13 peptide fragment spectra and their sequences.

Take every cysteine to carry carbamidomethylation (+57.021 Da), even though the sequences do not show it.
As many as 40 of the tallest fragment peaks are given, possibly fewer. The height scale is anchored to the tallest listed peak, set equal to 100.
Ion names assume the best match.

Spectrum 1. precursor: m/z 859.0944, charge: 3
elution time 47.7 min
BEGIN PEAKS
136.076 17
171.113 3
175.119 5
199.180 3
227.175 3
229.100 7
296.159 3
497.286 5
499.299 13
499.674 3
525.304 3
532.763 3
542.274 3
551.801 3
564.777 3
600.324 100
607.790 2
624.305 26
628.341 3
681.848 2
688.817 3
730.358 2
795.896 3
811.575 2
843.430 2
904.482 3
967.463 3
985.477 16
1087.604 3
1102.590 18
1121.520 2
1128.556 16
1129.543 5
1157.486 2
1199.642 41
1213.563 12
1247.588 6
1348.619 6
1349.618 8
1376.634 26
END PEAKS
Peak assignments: y1 +R (175.119); y5 (499.299); y6 +E (628.341); y8 +YL (904.482); y10 +PT (1102.590); y10^2 (551.801); y11 +P (1199.642); y11^2 (600.324); y14^2 +PMY (795.896); b6 (730.358); b9 +GPT (985.477); b11 +PM (1213.563); b12 +Y (1376.634); b12^2 (688.817); b9-18 (967.463); b10-18^2 (532.763); int. GI (171.113); int. PM (229.100); int. PTP (296.159); immonium Y (136.076)
Assignment: MLDRDVGPTPMYPPTYLEPGIGR
Posterior probability: 90%
Alternative assignments: none
Modifications: none; Calculated monoisotopic mass: 2574.2611 Da; Share of listed intensity explained: 73%; Cleavages seen: 9 of 22; Source protein: LIM domain-binding protein 1 (LDB1, Q86U70)

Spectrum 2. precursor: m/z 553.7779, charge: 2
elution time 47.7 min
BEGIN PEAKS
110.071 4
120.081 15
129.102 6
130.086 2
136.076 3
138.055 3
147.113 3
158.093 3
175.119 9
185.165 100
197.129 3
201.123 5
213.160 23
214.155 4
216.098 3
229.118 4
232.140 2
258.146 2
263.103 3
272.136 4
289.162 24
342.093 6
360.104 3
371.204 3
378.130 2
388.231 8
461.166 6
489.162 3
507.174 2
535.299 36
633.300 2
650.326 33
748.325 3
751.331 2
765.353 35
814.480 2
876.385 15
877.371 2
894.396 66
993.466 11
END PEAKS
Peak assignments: y1 +R (175.119); y2 +G (232.140); y3 +G (289.162); y4 +V (388.231); y5 +F (535.299); y6 +D (650.326); y7 +N(deam) (765.353); y8 +E (894.396); y9 +V (993.466); b2 +LV (213.160); y1-17 (158.093); y3-17 (272.136); y4-17 (371.204); y6-17 (633.300); y7-17 (748.325); y8-18 (876.385); y8-17 (877.371); a2 (185.165); int. VE-28 (201.123); int. VE (229.118); int. DF (263.103); int. EN(deam)D-18 (342.093); int. EN(deam)D (360.104); int. N(deam)DF (378.130); int. EN(deam)DF (507.174); immonium F (120.081)
Assignment: LVEN(deam)DFVGGR
Posterior probability: 99%
Alternative assignments: none
Modifications: deamidation on N4; Calculated monoisotopic mass: 1105.5404 Da; Share of listed intensity explained: 90%; Cleavages seen: 9 of 9; Source protein: Plakophilin-2 (PKP2, Q99959)

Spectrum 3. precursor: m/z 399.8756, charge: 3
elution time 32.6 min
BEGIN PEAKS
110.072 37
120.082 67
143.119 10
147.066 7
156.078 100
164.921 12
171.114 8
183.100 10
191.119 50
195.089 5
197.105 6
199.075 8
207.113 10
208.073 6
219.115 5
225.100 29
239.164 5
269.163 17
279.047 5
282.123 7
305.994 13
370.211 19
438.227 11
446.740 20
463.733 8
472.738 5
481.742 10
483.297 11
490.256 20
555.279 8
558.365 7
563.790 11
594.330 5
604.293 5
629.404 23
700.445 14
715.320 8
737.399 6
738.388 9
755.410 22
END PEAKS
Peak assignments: y1 +H (156.078); y2 +L (269.163); y3 +T (370.211); y4 +L (483.297); y7 +GSQ (755.410); y8^2 +H (446.740); y9^2 +S (490.256); y10^2 +F (563.790); b2 +AF (219.115); b7 (715.320); y5-17 (594.330); y7-18 (737.399); y7-17 (738.388); y8-17^2 (438.227); y9-17^2 (481.742); y10-17^2 (555.279); a2 (191.119); int. HG (195.089); int. SH-28 (197.105); int. SH (225.100); int. SHG (282.123); immonium H (110.072); immonium F (120.082)
Assignment: AFSHGSQLTLH
Posterior probability: 99%
Alternative assignments: none
Modifications: none; Calculated monoisotopic mass: 1196.5938 Da; Share of listed intensity explained: 75%; Cleavages seen: 8 of 10; Source protein: Zinc finger protein 420 (ZNF420, Q8TAQ5)

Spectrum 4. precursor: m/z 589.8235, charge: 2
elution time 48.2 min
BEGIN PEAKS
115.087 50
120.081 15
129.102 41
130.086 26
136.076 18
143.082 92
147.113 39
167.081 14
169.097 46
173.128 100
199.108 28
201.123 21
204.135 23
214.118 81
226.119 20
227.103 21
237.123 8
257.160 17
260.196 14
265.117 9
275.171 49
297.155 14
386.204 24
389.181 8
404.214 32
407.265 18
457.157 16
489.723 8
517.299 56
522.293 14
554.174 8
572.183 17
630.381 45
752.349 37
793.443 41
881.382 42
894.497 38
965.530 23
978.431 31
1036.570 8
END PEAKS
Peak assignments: y1 +K (147.113); y2 +G (204.135); y3 +A (275.171); y4 +E (404.214); y5 +L (517.299); y6 +I (630.381); y7 +Y (793.443); y8 +T (894.497); y9 +A (965.530); y10 +A (1036.570); b2 +AA (143.082); b3 +A (214.118); b5 +AT (386.204); y1-18 (129.102); y1-17 (130.086); y3-18 (257.160); a2 (115.087); int. TY-28 (237.123); int. TY (265.117); immonium Y (136.076)
Assignment: AAAATYILEAGK
Posterior probability: 99%
Alternative assignments: none
Modifications: none; Calculated monoisotopic mass: 1177.6343 Da; Share of listed intensity explained: 59%; Cleavages seen: 10 of 11; Source protein: COMM domain-containing protein 3 (COMMD3, Q9UBI1)

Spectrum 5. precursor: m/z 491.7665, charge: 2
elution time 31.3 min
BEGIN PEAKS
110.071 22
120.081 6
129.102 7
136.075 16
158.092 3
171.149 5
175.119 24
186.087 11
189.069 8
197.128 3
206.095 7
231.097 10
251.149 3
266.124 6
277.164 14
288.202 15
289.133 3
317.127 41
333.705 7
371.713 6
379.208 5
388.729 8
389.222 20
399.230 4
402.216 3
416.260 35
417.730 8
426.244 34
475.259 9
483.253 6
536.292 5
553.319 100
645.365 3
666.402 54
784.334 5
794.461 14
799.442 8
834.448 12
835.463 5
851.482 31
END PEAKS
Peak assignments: y1 +R (175.119); y2 +L (288.202); y3 +Q (416.260); y4 +H (553.319); y4^2 (277.164); y5 +I (666.402); y5^2 (333.705); y6 +Q (794.461); y7 +G (851.482); y7^2 (426.244); b2 +MG (189.069); b3 +Q (317.127); y1-17 (158.092); y3-17 (399.230); y4-17 (536.292); y6-17^2 (389.222); y7-17 (834.448); y7-17^2 (417.730); a3 (289.133); parent-17^2 (483.253); int. GQ (186.087); int. IH (251.149); int. HQ (266.124); int. QIH (379.208); immonium H (110.071)
Assignment: MGQIHQLR
Posterior probability: 99%
Alternative assignments: none
Modifications: none; Calculated monoisotopic mass: 981.5178 Da; Share of listed intensity explained: 83%; Cleavages seen: 7 of 7; Source protein: Golgin subfamily A member 5 (GOLGA5, Q8TBA6)

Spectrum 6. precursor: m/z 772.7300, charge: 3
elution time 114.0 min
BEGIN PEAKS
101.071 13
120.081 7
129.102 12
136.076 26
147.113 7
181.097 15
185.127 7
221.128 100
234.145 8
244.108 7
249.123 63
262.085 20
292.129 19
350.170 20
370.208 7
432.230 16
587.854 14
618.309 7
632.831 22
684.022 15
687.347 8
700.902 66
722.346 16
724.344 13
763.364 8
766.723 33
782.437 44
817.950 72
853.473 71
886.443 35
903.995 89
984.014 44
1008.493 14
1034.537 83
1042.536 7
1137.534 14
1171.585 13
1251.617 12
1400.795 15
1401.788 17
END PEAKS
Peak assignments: y1 +K (147.113); y14^2 (782.437); y15^2 +A (817.950); y16^2 +A (853.473); y17^2 +T (903.995); y18^2 +C (984.014); y19^2 +T (1034.537); b2 +TF (249.123); b3 +T (350.170); y1-18 (129.102); a2 (221.128); parent-18^3 (766.723); int. TC (262.085); immonium F (120.081)
Assignment: TFTCTAAHPELKTPLTAN(deam)ITK
Posterior probability: 90%
Alternative assignments: none
Modifications: deamidation on N18; Calculated monoisotopic mass: 2315.1831 Da; Share of listed intensity explained: 62%; Cleavages seen: 7 of 20

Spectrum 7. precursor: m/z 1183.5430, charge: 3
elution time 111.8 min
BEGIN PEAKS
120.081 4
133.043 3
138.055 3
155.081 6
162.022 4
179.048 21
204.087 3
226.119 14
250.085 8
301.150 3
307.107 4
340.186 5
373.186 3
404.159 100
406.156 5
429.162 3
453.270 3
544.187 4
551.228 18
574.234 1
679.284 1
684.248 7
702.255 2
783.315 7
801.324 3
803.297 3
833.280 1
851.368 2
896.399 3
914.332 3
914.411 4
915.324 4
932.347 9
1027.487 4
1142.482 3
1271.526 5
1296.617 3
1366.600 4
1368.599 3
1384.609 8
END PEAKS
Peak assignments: y1 +C (179.048); y2 +A (250.085); y3 +G (307.107); y4 +P (404.159); y5 +F (551.228); y6 +Q (679.284); y8 +TA (851.368); b5 (574.234); b8 +NDE (932.347); b10 +PI (1142.482); b11 +E (1271.526); b12 +I (1384.609); b8-18 (914.332); b8-17 (915.324); b12-18 (1366.600); int. PG (155.081); int. PGA (226.119); int. TAQ (301.150); int. EPI (340.186); int. QFP (373.186); int. PSED (429.162); int. PIEI (453.270); int. PSEDD (544.187); immonium F (120.081); immonium C(cam) (133.043)
Assignment: VTEDENDEPIEIPSEDDGTVLLSTVTAQFPGAC
Posterior probability: 90%
Alternative assignments: none
Modifications: only the fixed ones; Calculated monoisotopic mass: 3547.6036 Da; Share of listed intensity explained: 81%; Cleavages seen: 12 of 32; Source protein: TAR DNA-binding protein 43 (TARDBP, Q13148)

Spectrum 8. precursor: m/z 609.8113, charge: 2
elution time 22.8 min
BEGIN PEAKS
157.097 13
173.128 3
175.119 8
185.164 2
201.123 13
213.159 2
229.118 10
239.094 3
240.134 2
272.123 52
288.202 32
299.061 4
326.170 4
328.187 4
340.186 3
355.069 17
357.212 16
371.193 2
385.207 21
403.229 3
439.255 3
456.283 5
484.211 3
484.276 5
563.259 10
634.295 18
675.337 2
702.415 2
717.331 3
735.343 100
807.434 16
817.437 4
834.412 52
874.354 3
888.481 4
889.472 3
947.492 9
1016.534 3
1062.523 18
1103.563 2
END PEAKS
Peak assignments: y1 +R (175.119); y2 +I (288.202); y3 +D (403.229); y4 +C (563.259); y5 +A (634.295); y6 +T (735.343); y7 +V (834.412); y8 +L (947.492); y9 +D (1062.523); b2 +GV (157.097); b3 +D (272.123); b4 +L (385.207); b5 +V (484.276); y6-18 (717.331); a4 (357.212); a5 (456.283); int. VT-28 (173.128); int. LV-28 (185.164); int. VT (201.123); int. LV (213.159); int. DL (229.118); int. VDL (328.187)
Assignment: GVDLVTACDIR
Posterior probability: 99%
Alternative assignments: none
Modifications: only the fixed ones; Calculated monoisotopic mass: 1217.6074 Da; Share of listed intensity explained: 83%; Cleavages seen: 9 of 10; Source protein: Delta(3,5)-Delta(2,4)-dienoyl-CoA isomerase, mitochondrial (ECH1, Q13011)

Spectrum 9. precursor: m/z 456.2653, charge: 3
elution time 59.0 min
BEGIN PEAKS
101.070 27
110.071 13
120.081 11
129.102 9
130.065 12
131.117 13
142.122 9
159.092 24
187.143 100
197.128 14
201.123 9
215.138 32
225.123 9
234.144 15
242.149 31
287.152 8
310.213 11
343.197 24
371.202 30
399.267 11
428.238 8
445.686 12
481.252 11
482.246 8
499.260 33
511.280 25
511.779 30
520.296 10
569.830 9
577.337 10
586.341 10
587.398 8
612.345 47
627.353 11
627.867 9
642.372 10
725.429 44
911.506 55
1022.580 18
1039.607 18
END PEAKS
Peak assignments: y2 +SK (234.144); y3 +H (371.202); y4 +Q (499.260); y5 +I (612.345); y6 +L (725.429); y7 +W (911.506); y10^2 +TLQ (627.353); b2 +IT (215.138); y1-18 (129.102); y4-18 (481.252); y8-18^2 (511.280); b2-18 (197.128); b3-18 (310.213); a2 (187.143); int. LQ (242.149); int. TLQ (343.197); immonium Q (101.070); immonium H (110.071); immonium W (159.092); y8-18^2 M+1 (511.779)
Assignment: ITLQWLIQHSK
Posterior probability: 99%
Alternative assignments: none
Modifications: none; Calculated monoisotopic mass: 1365.7769 Da; Share of listed intensity explained: 73%; Cleavages seen: 8 of 10

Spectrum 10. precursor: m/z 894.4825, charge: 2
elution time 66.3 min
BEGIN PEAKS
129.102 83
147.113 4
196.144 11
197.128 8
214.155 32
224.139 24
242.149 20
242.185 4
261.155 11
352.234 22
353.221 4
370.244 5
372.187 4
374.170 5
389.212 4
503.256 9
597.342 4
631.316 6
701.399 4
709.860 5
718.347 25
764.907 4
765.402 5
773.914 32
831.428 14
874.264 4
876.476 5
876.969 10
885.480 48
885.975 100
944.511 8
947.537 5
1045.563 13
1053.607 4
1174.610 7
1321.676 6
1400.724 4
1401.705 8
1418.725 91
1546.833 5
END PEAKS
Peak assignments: y1 +K (147.113); y3 +GG (261.155); y4 +Q (389.212); y5 +N (503.256); y6 +Q (631.316); y7 +S (718.347); y8 +L (831.428); y9 +L (944.511); y10 +T (1045.563); y11 +E (1174.610); y12 +F (1321.676); y13 +P (1418.725); y13^2 (709.860); y14 +K (1546.833); y14^2 (773.914); b2 +QL (242.149); b3 +K (370.244); y1-18 (129.102); y4-17 (372.187); y13-18 (1400.724); y13-17 (1401.705); y14-18^2 (764.907); y14-17^2 (765.402); b2-18 (224.139); b3-18 (352.234); b3-17 (353.221); b5-17 (597.342); a2 (214.155); parent-18^2 (885.480); parent-17^2 (885.975); int. LK (242.185); int. PFE (374.170)
Assignment: QLKPFETLLSQNQGGK
Posterior probability: 99%
Alternative assignments: none
Modifications: none; Calculated monoisotopic mass: 1786.9577 Da; Share of listed intensity explained: 93%; Cleavages seen: 13 of 15; Source protein: Glutathione S-transferase P (GSTP1, P09211)

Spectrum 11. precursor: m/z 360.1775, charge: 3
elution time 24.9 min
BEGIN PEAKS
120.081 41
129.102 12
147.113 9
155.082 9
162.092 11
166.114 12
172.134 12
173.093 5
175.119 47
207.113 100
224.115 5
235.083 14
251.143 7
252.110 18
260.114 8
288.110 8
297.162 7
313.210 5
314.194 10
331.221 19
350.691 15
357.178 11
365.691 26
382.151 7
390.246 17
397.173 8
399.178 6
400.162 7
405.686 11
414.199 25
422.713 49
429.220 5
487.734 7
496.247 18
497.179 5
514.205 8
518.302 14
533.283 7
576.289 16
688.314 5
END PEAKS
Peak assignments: y1 +R (175.119); y2 +R (331.221); y2^2 (166.114); y4^2 +FD (297.162); y5^2 +H (365.691); y6^2 +N (422.713); y7^2 +F (496.247); y2-18 (313.210); y2-17 (314.194); y3-17 (429.220); y4-17 (576.289); y5-17^2 (357.178); y6-17^2 (414.199); y7-17^2 (487.734); a2 (207.113); int. NH-28 (224.115); int. NH (252.110); int. FNH (399.178); int. HFD (400.162); int. NHFD (514.205); immonium F (120.081)
Assignment: SFNHFDRR
Posterior probability: 99%
Alternative assignments: none
Modifications: none; Calculated monoisotopic mass: 1077.5104 Da; Share of listed intensity explained: 71%; Cleavages seen: 6 of 7; Source protein: Alpha-actinin-2 (ACTN2, P35609)

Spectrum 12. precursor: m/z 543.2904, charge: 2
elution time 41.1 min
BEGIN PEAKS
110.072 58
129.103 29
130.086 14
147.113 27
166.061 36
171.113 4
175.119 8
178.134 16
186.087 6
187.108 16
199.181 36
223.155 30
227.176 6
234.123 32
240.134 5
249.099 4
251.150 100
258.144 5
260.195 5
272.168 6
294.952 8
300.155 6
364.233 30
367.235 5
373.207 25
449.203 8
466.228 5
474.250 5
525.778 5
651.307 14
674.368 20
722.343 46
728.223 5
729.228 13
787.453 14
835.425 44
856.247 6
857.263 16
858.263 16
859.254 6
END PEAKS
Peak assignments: y1 +K (147.113); y3 +PE (373.207); y4 +T (474.250); y6 +M(ox)T (722.343); y7 +I (835.425); b2 +HI (251.150); b3 +I (364.233); y1-18 (129.103); y1-17 (130.086); y2-18 (258.144); a2 (223.155); int. II-28 (199.181); int. II (227.176); int. TTP (300.155); immonium H (110.072)
Assignment: HIIM(ox)TTPEK
Posterior probability: 90%
Alternative assignments: none
Modifications: oxidation on M4; Calculated monoisotopic mass: 1084.5587 Da; Share of listed intensity explained: 62%; Cleavages seen: 5 of 8; Source protein: Probable ATP-dependent DNA helicase HFM1 (HFM1, A2PYH4)

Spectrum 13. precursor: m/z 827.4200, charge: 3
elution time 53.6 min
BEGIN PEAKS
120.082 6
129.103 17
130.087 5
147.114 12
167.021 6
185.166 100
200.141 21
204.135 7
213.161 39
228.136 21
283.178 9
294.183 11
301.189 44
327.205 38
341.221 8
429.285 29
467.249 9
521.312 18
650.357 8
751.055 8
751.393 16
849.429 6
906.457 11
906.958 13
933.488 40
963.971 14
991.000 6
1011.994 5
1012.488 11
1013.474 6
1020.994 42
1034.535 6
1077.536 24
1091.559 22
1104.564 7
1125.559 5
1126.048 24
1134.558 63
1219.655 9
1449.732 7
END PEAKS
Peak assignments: y10 (1034.535); y11 +G (1091.559); y12 +K (1219.655); y14 +TE (1449.732); y16^2 +TF (849.429); y17^2 +N (906.457); y18^2 +D (963.971); y19^2 +N (1020.994); y20^2 +L (1077.536); y21^2 +N (1134.558); b2 +VI (213.161); b3 +N (327.205); y19-18^2 (1011.994); y19-17^2 (1012.488); y21-18^2 (1125.559); y21-17^2 (1126.048); a2 (185.166); immonium F (120.082); y17^2 M+1 (906.958)
Assignment: VINLNDNTFTEKGAVAMAETLKT
Posterior probability: 90%
Alternative assignments: none
Modifications: none; Calculated monoisotopic mass: 2479.2628 Da; Share of listed intensity explained: 59%; Cleavages seen: 10 of 22; Source protein: Ran GTPase-activating protein 1 (RANGAP1, P46060)

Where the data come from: The sample derives from Homo sapiens. The method of fragmentation was HCD.